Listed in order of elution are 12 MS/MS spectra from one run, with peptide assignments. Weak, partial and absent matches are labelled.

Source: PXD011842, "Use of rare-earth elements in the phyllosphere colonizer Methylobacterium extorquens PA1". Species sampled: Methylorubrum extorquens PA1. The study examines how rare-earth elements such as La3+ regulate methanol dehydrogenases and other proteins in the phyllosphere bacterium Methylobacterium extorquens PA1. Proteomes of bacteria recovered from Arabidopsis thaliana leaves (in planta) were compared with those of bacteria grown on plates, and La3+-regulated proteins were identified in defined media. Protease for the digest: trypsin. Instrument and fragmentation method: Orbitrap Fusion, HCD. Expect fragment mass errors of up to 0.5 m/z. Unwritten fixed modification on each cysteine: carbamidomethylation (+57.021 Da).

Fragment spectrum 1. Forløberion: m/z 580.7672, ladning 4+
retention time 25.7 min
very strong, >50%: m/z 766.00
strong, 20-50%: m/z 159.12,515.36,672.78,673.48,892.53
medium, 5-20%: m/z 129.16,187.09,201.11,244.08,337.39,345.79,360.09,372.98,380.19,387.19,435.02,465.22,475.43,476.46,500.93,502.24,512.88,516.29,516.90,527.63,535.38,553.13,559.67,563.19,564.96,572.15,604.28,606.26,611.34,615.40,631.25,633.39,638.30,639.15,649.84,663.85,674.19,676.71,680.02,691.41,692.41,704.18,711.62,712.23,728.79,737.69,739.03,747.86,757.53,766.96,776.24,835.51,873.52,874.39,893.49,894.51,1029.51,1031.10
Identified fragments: b4 or y4 (475.43), y10^2+ (515.36), y11^2+ (564.96), y12^2+ or y6-H2O (615.40), y6 (633.39), y13^2+ (672.78), b6 (691.41), y14^2+ (737.69), y15^2+ (766.00), y8 (835.51), y9 (892.53), y9 M+1 (893.49), y10 (1029.51)
Putative IDs: {"KQFAESVGEN[Deamidated]TVHGSDSADNAR": "98%"}
Modified residues: deamidation on N10; Mass error: +1.4 ppm; Taxon: Methylorubrum extorquens

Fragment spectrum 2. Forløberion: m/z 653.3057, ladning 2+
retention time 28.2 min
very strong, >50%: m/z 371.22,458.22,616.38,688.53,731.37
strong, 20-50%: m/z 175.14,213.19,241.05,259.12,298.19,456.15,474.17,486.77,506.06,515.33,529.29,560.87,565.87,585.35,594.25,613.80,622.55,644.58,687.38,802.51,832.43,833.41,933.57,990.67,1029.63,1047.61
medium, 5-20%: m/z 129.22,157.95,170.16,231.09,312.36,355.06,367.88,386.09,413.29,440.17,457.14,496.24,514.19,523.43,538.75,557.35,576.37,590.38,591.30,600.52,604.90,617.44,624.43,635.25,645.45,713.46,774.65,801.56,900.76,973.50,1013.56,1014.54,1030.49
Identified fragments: b2 (157.95), y1 (175.14), a3 (231.09), b3-H2O (241.05), b3 (259.12), b4-H2O (298.19), b5-H2O (355.06), y3 (371.22), b6-H2O (456.15), y4 (458.22), b6 (474.17), y5 (529.29), y6 (616.38), y6 M+1 (617.44), precursor-H2O^2+ (644.58), y7 (731.37), y8 (832.43), y8 M+1 (833.41), y9 (933.57), y10-NH3 (973.50), y10 (990.67), y11 (1047.61)
Putative IDs: {"[Carbamyl]-GGTGGTTDSASPVR": "80%"}

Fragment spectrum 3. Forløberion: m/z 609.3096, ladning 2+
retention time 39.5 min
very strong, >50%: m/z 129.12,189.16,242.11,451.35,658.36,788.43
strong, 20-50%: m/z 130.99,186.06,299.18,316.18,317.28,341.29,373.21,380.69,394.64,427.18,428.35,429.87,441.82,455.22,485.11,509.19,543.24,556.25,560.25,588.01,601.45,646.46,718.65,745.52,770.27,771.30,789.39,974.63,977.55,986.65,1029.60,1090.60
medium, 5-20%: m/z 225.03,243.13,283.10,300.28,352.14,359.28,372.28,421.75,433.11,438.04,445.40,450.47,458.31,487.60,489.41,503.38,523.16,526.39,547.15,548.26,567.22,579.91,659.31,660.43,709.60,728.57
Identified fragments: y2 (189.16), b3-NH3 or y3-H2O (299.18), b3 (316.18), b4-H2O (427.18), b9^2+ (451.35), b8 (788.43), b8 M+1 (789.39), b10 (1029.60)
Putative IDs: {"SGK[Carbamyl]ESAGQLQVA": "60%", "[Carbamyl]-SGKESAGQLQVA": "10%"}

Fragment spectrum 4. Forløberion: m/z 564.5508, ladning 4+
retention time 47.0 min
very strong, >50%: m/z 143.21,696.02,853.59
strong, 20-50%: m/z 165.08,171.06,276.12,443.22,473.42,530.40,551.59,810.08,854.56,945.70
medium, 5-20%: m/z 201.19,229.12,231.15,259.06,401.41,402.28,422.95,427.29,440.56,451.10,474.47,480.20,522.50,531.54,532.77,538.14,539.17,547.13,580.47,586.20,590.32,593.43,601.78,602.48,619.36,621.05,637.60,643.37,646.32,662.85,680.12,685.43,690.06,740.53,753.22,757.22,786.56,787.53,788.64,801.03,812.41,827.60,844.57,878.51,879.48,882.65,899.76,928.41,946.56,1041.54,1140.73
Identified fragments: a2 (143.21), b2 (171.06), b4 (401.41), y3 (402.28), y8^2+ (422.95), y4 (473.42), y5 (530.40), y11^2+ (551.59), y17^3+ (586.20), y12^2+ (601.78), b6-H2O or y18^3+ (619.36), y13^2+ or b6 (637.60), y6 (643.37), y20^3+ (696.02), y7-NH3 (740.53), y16-H2O^2+ (801.03), y16^2+ (810.08), y8-NH3 (827.60), y8 (844.57), y17^2+ (878.51), y9 (945.70), y9 M+1 (946.56)
Putative IDs: {"AVMVVHN[Deamidated]ETATGVTSNIGAVRK": "75%"}

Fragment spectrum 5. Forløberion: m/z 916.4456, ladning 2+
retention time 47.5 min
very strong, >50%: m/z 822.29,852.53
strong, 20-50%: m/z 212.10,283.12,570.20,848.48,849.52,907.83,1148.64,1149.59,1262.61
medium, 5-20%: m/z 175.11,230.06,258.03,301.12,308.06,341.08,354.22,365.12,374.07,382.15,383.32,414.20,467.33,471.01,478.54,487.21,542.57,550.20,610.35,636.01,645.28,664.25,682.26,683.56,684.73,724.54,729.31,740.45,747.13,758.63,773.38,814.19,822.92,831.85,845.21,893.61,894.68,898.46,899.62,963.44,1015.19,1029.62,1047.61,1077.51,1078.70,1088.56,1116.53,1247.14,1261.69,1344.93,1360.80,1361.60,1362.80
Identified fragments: y1 (175.11), a3 (258.03), b4-H2O (382.15), b5 (471.01), b6 (570.20), b7 (683.56), y14^2+ (773.38), y15^2+ (822.29), y7 (848.48), y8 (963.44), y9 (1077.51), y10 (1148.64), y10 M+1 (1149.59), y11 (1261.69), y12 (1360.80), y12 M+1 (1361.60)
Putative IDs: {"GMPNAVIANDPEGKFDR isolated at M+1": "99%"}
Modified residues: none; Taxon: Methylorubrum extorquens

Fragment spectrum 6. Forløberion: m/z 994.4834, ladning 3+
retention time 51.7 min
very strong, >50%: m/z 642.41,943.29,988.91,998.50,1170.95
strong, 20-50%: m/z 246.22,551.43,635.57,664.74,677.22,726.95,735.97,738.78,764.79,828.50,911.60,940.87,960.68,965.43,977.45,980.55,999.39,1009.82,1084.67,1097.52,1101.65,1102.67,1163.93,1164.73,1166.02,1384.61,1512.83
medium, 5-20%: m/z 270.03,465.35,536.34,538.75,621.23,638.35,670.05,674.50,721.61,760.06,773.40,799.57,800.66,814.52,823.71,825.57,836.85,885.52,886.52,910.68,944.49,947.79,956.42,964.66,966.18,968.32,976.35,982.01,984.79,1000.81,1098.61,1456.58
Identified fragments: y2 (246.22), b9^2+ (551.43), b11^2+ (635.57), b5 (642.41), b15^2+ (799.57), b17^2+ (885.52), y19^2+ (940.87), b18^2+ (943.29), b8 (964.66), precursor-H2O^3+ (988.91), y9 (998.50), y9 M+1 (999.39), y20^2+ (1009.82), b9-NH3 (1084.67), y10 (1097.52), y10 M+1 (1098.61), b9 (1101.65), y23^2+ (1170.95), y13 (1384.61), y15 (1512.83)
Putative IDs: {"[Carbamyl]-VLRTEPPQHPATVGAGDDVPEGENPEAR": "25%"}

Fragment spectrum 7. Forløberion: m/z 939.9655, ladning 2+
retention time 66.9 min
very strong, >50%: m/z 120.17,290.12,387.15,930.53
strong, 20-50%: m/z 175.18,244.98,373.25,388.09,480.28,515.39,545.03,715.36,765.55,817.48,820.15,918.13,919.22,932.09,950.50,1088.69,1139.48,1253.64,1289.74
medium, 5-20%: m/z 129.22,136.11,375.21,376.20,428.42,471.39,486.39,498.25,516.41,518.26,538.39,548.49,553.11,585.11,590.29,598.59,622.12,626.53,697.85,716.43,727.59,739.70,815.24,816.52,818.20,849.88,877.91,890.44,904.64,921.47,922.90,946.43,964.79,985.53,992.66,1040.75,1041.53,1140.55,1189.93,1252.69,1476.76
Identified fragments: immonium F (120.17), y1 (175.18), y2 or b3 (290.12), a4 (375.21), y3 (387.15), y3 M+1 (388.09), y4-NH3 (498.25), y4 (515.39), y4 M+1 (516.41), b5 (518.26), y6 (715.36), y6 M+1 (716.43), y7 (816.52), a10 (921.47), precursor-H2O^2+ (930.53), y12 (1289.74)
Putative IDs: {"AAFLDASDGTLTTVQPDR isolated at M+1": "70%"}

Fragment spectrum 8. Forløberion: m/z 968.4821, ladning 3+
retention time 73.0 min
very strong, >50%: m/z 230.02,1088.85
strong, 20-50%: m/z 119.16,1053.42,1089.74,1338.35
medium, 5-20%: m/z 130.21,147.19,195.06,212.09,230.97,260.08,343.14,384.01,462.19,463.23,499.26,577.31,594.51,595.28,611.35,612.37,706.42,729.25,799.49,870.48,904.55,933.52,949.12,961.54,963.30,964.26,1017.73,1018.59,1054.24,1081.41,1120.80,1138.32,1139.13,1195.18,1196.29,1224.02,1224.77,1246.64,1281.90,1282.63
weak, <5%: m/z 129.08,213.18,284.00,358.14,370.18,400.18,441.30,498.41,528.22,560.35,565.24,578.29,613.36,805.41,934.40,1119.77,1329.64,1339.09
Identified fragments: y1-H2O (129.08), y1 (147.19), b2-H2O (212.09), b2 (230.02), y2 (260.08), b3 (343.14), y3-NH3 (358.14), y4 (462.19), y4 M+1 (463.23), y5 (577.31), y5 M+1 (578.29), b6-H2O (611.35), y6 (706.42), b8 (799.49), y7 (805.41), b9 (870.48), y8 (933.52), y8 M+1 (934.40), y18^2+ (1017.73), y19^2+ (1053.42), y20^2+ (1088.85), y21^2+ (1138.32), y22^2+ (1195.18), y23^2+ (1224.02)
Putative IDs: {"TQLDGNVAALNAETGETVWKVEN[Deamidated]SDIK": "95%"}
Modified residues: deamidation on N23; Mass error: +1.7 ppm

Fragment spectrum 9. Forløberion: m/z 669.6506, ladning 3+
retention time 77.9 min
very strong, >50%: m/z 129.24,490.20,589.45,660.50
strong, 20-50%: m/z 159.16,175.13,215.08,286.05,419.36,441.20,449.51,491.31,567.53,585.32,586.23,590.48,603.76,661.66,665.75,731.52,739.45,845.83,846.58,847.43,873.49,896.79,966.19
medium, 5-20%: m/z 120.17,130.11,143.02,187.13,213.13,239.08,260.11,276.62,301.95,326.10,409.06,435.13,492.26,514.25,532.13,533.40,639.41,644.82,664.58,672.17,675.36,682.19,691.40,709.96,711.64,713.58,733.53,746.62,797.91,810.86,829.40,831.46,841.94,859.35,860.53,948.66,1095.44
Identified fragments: y1 (175.13), y3 (419.36), y4 (490.20), y4 M+1 (491.31), b9^2+ (532.13), b5 (585.32), y5 (589.45), y5 M+1 (590.48), y6 (660.50), y6 M+1 (661.66), b13^2+ (709.96), y7 (731.52), y8 (846.58), y8 M+1 (847.43)
Putative IDs: {"KMPDLN[Deamidated]CDSVDAAVAMIR": "80%"}

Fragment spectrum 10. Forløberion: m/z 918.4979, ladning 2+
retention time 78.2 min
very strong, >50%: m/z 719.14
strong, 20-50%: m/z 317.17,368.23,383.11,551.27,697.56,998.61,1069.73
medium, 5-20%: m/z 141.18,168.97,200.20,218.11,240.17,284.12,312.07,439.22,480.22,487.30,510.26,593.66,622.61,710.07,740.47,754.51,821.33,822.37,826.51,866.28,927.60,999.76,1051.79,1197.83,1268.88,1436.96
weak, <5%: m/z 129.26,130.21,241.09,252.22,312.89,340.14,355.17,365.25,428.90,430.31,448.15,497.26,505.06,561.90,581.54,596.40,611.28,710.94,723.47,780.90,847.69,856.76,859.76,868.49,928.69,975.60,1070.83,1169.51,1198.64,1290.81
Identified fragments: y1-H2O (129.26), y1-NH3 (130.21), y2-H2O (200.20), y2 (218.11), b2-H2O (240.17), b3-NH3 (312.07), y3 (317.17), b4-NH3 (383.11), y4 (430.31), b5-NH3 (480.22), y5 (487.30), b5 (497.26), b6-NH3 (551.27), a7 (611.28), y7 (697.56), y15^2+ (719.14), y16^2+ (754.51), b9-NH3 (821.33), b9-NH3 M+1 (822.37), y8 (826.51), y9 (927.60), y9 M+1 (928.69), y10 (998.61), y10 M+1 (999.76), y11-H2O (1051.79), y11 (1069.73), y11 M+1 (1070.83), y12 (1197.83), y12 M+1 (1198.64), y13 (1268.88), y15 (1436.96)
Putative IDs: {"QEAAPAAQAATEPLGIVAK": "99%"}
Modified residues: none; Mass error: +1.3 ppm

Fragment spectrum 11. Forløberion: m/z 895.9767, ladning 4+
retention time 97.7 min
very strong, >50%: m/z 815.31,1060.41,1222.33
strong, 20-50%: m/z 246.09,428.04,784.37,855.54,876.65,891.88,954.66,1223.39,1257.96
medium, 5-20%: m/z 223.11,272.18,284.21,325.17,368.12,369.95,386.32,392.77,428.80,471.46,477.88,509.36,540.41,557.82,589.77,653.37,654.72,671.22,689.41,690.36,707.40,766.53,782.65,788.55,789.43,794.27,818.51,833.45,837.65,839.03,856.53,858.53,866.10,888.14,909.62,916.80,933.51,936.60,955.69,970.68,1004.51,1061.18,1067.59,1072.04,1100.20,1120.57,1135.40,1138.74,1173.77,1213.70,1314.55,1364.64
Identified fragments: b2 (223.11), y2 (246.09), b7^2+ (392.77), b4 (471.46), b9^2+ (477.88), b5-H2O (540.41), y10^2+ (589.77), b6-H2O (653.37), y6 (689.41), y18^3+ (707.40), b7-H2O (766.53), b7 (784.37), y7 (788.55), y7 M+1 (789.43), y21^3+ (815.31), y22^3+ (839.03), b8 (855.54), b8 M+1 (856.53), y23^3+ (876.65), precursor-H2O^4+ (891.88), y24^3+ (909.62), y8 (916.80), y25^3+ (933.51), b9-H2O (936.60), b9 (954.66), b9 M+1 (955.69), y18^2+ (1060.41), b10 (1067.59), y30^3+ or b11-H2O (1120.57), b11 (1138.74), y20^2+ (1173.77), y21^2+ (1222.33), y22^2+ (1257.96), y23^2+ (1314.55)
Putative IDs: {"[Formyl]-HGFTSLLAVIAPNLPCKPNTLMFNKVTINDAR": "75%"}

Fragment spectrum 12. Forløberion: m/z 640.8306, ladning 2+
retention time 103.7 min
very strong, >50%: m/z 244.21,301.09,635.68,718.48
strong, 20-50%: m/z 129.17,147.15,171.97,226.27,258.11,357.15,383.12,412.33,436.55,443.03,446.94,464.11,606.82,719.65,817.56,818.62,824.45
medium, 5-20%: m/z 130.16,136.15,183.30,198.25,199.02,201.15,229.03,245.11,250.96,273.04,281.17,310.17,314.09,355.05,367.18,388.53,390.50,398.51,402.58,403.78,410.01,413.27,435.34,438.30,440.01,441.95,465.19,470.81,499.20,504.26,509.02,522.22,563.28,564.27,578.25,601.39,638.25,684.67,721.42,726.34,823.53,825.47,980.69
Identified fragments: y1-H2O (129.17), immonium Y (136.15), y1 (147.15), b2 (171.97), y2-H2O (226.27), y2 (244.21), a3 (273.04), b3 (301.09), y5^2+ (310.17), y3 (357.15), b4 (464.11), y4 (504.26), b5 (563.28), y5-H2O (601.39), y6 (718.48), y6 M+1 (719.65), y7 (817.56), y8 (980.69)
Putative IDs: {"[Carbamyl]-GAEYVVDFLPK": "90%"}
Modified residues: carbamylation on the N-terminus; Mass error: +1.4 ppm; Taxon: Methylorubrum extorquens